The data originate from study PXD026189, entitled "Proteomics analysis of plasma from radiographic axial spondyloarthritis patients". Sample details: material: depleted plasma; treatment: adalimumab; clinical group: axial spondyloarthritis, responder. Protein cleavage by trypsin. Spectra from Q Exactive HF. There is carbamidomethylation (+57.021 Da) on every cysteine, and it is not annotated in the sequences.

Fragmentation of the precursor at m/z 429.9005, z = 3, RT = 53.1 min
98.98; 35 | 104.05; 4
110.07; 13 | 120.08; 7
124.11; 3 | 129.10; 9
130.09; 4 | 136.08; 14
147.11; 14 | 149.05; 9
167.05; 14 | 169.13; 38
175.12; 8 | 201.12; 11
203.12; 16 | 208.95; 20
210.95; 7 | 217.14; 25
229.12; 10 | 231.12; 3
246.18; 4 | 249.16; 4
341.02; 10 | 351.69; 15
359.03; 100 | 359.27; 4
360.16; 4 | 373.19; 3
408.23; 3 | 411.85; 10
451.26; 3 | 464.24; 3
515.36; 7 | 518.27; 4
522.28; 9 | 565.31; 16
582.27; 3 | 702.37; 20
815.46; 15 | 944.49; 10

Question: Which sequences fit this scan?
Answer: LMVELHNLYR 0.99

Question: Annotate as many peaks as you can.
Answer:
175.12 → y1
451.26 → y3
565.31 → y4
702.37 → y5
351.69 → y5++
815.46 → y6
408.23 → y6++
944.49 → y7
522.28 → y8++
464.24 → y7-NH3++
217.14 → a2
360.16 → int. MVE
104.05 → imm(M)
110.07 → imm(H)
136.08 → imm(Y)

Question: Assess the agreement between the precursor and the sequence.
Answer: A theoretical m/z of 429.9008 puts the error at -0.7 ppm.

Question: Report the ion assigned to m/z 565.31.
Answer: For m/z 565.31, the assignment is y4: the last 4 residues (NLYR), charge 1+.

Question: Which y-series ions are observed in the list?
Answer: y1, y3, y4, y5, y6, y7 and y8.

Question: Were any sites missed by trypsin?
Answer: It has none.